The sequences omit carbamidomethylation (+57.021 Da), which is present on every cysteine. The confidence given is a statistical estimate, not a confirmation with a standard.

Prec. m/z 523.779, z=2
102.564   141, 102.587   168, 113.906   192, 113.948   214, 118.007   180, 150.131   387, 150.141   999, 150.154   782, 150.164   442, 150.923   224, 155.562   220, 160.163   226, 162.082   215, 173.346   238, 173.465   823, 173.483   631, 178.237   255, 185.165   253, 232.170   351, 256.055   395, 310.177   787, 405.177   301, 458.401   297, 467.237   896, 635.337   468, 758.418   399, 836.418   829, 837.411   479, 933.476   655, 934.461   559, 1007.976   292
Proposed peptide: IPSNPIDYK
Match confidence: almost certain, 98%
PTMs: none
Monoisotopic mass: 1045.5444 Da
Share of listed intensity explained: 27%
Bond coverage: 4 of 8
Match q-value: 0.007
Protein match: asparagine synthase (glutamine-hydrolyzing) (asn1, B6K745)
Species: Schizosaccharomyces japonicus
Explained peaks: y2 = 310.177 | y8(2+) = 467.237 | y5 = 635.337 | y7 = 836.418 | y8 = 933.476

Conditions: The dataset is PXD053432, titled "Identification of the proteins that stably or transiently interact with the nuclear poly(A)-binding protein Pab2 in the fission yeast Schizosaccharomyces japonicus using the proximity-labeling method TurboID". Species: Schizosaccharomyces japonicus. The study asks which proteins stably or transiently associate with the nuclear poly(A)-binding protein Pab2 in fission yeast Schizosaccharomyces japonicus, as part of work on Pab2's role in centromeric heterochromatin. Biotinylated proteins from a strain expressing Pab2-TurboID were compared with those from the untagged parental strain. Recorded for this sample: material: vegetative cells; genotype: parental strain (untagged); treatment: no bait (parental control); extract: streptavidin enrichment of biotinylated proteins. enzyme=trypsin. MS instrument: Orbitrap Fusion | fragmentation: HCD.